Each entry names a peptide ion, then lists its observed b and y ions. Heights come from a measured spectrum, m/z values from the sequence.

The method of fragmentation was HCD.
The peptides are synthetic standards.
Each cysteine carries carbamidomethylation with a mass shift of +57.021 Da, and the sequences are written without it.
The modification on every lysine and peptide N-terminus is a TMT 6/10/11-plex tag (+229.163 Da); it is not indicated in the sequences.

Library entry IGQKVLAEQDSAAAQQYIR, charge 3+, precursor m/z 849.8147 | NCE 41
mz 1007.527 intensity 999 <y(9)+> / mz 175.119 intensity 869 <y(1)+> / mz 443.300 intensity 789 <b(4)++> / mz 492.834 intensity 769 <b(5)++> / mz 549.376 intensity 739 <b(6)++>
mz 770.959 intensity 659 <b(10)++> / mz 343.254 intensity 440 <b(1)+> / mz 584.895 intensity 400 <b(7)++> / mz 649.416 intensity 390 <b(8)++> / mz 528.334 intensity 320 <b(3)+>
mz 814.475 intensity 320 <b(11)++> / mz 849.458 intensity 270 <y(7)+> / mz 849.993 intensity 260 <b(12)++> / mz 778.421 intensity 250 <y(6)+> / mz 1122.554 intensity 250 <y(10)+>
mz 1450.692 intensity 230 <y(13)+> / mz 400.276 intensity 220 <b(2)+> / mz 1250.612 intensity 210 <y(11)+> / mz 920.495 intensity 200 <y(8)+> / mz 451.266 intensity 170 <y(3)+>
mz 713.445 intensity 170 <b(9)++> / mz 579.325 intensity 150 <y(4)+> / mz 1563.776 intensity 150 <y(14)+> / mz 885.512 intensity 140 <b(13)++> / mz 288.203 intensity 130 <y(2)+>
mz 707.383 intensity 130 <y(5)+> / mz 984.661 intensity 130 <b(5)+> / mz 1379.655 intensity 120 <y(12)+> / mz 1097.745 intensity 90 <b(6)+> / mz 921.030 intensity 60 <b(14)++>
mz 1168.782 intensity 50 <b(7)+> / mz 1662.845 intensity 50 <y(15)+> / mz 1103.095 intensity 40 <y(18)++> / mz 985.060 intensity 30 <b(15)++> / mz 1297.824 intensity 30 <b(8)+>
mz 1187.163 intensity 20 <b(18)++>

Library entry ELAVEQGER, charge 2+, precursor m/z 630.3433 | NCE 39
mz 543.334 intensity 999 <b(3)+> / mz 175.119 intensity 889 <y(1)+> / mz 359.213 intensity 759 <b(1)+> / mz 642.402 intensity 749 <b(4)+> / mz 771.445 intensity 569 <b(5)+>
mz 489.242 intensity 480 <y(4)+> / mz 901.474 intensity 450 <y(8)+> / mz 472.297 intensity 400 <b(2)+> / mz 788.390 intensity 310 <y(7)+> / mz 899.504 intensity 180 <b(6)+>
mz 956.525 intensity 140 <b(7)+> / mz 717.353 intensity 130 <y(6)+> / mz 618.284 intensity 120 <y(5)+> / mz 361.183 intensity 90 <y(3)+> / mz 1085.568 intensity 90 <b(8)+>
mz 304.162 intensity 70 <y(2)+>

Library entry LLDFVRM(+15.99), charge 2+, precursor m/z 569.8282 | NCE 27
mz 571.365 intensity 999 <b(3)+> / mz 568.291 intensity 649 <y(4)+> / mz 487.305 intensity 460 <b(6)++> / mz 817.502 intensity 170 <b(5)+> / mz 343.254 intensity 140 <b(1)+>
mz 718.434 intensity 110 <b(4)+> / mz 796.402 intensity 90 <y(6)+> / mz 456.338 intensity 80 <b(2)+> / mz 166.053 intensity 70 <y(1)+> / mz 683.318 intensity 50 <y(5)+>
mz 322.154 intensity 10 <y(2)+>

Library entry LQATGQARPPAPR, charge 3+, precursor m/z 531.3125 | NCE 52
mz 537.314 intensity 999 <y(5)+> / mz 471.313 intensity 949 <b(2)+> / mz 343.254 intensity 719 <b(1)+> / mz 175.119 intensity 629 <y(1)+> / mz 440.262 intensity 509 <y(4)+>
mz 542.350 intensity 420 <b(3)+> / mz 272.172 intensity 340 <y(2)+> / mz 643.398 intensity 200 <b(4)+> / mz 172.108 intensity 160 <y(3)++> / mz 700.419 intensity 140 <b(5)+>
mz 343.209 intensity 120 <y(3)+> / mz 528.312 intensity 110 <b(8)++> / mz 828.478 intensity 110 <b(6)+> / mz 269.161 intensity 100 <y(5)++> / mz 475.270 intensity 50 <y(9)++>
mz 625.342 intensity 50 <y(12)++> / mz 220.634 intensity 40 <y(4)++> / mz 899.515 intensity 40 <b(7)+> / mz 561.312 intensity 30 <y(11)++> / mz 576.838 intensity 20 <b(9)++>
mz 949.533 intensity 20 <y(9)+> / mz 347.211 intensity 10 <y(6)++> / mz 525.794 intensity 10 <y(10)++>

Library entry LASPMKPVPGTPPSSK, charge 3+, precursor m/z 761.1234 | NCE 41
mz 744.445 intensity 999 <y(5)+> / mz 543.841 intensity 609 <b(6)++> / mz 647.393 intensity 420 <y(4)+> / mz 999.567 intensity 380 <y(8)+> / mz 501.323 intensity 330 <b(3)+>
mz 343.254 intensity 310 <b(1)+> / mz 414.291 intensity 290 <b(2)+> / mz 641.901 intensity 290 <b(8)++> / mz 376.276 intensity 220 <y(1)+> / mz 550.340 intensity 170 <y(3)+>
mz 372.726 intensity 160 <y(5)++> / mz 463.308 intensity 160 <y(2)+> / mz 729.417 intensity 130 <b(5)+> / mz 592.367 intensity 110 <b(7)++> / mz 324.200 intensity 100 <y(4)++>
mz 1086.675 intensity 90 <b(6)+> / mz 845.493 intensity 80 <y(6)+> / mz 902.514 intensity 70 <y(7)+> / mz 718.939 intensity 60 <b(10)++> / mz 1195.688 intensity 60 <y(10)+>
mz 769.462 intensity 30 <b(11)++> / mz 1282.796 intensity 30 <b(8)+> / mz 690.428 intensity 20 <b(9)++> / mz 776.977 intensity 20 <y(11)++> / mz 891.023 intensity 20 <y(13)++>
mz 598.376 intensity 10 <b(4)+> / mz 934.539 intensity 10 <y(14)++> / mz 1183.727 intensity 10 <b(7)+> / mz 1436.870 intensity 10 <b(10)+>

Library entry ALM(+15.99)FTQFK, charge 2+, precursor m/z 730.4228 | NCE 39
mz 301.207 intensity 999 <b(1)+> / mz 414.291 intensity 619 <b(2)+> / mz 376.276 intensity 500 <y(1)+> / mz 523.344 intensity 370 <y(2)+> / mz 651.403 intensity 330 <y(3)+>
mz 752.450 intensity 250 <y(4)+> / mz 899.519 intensity 200 <y(5)+> / mz 561.327 intensity 100 <b(3)+> / mz 708.395 intensity 50 <b(4)+> / mz 809.443 intensity 40 <b(5)+>
mz 937.501 intensity 30 <b(6)+> / mz 1084.570 intensity 20 <b(7)+> / mz 1046.554 intensity 10 <y(6)+> / mz 1159.638 intensity 10 <y(7)+>

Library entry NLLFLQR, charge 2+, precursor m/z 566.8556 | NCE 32
mz 717.450 intensity 999 <b(4)+> / mz 175.119 intensity 959 <y(1)+> / mz 570.381 intensity 729 <b(3)+> / mz 830.534 intensity 519 <b(5)+> / mz 457.297 intensity 390 <b(2)+>
mz 344.213 intensity 320 <b(1)+> / mz 958.592 intensity 300 <b(6)+> / mz 676.414 intensity 230 <y(5)+> / mz 789.498 intensity 220 <y(6)+> / mz 563.330 intensity 160 <y(4)+>
mz 303.178 intensity 100 <y(2)+> / mz 416.262 intensity 90 <y(3)+>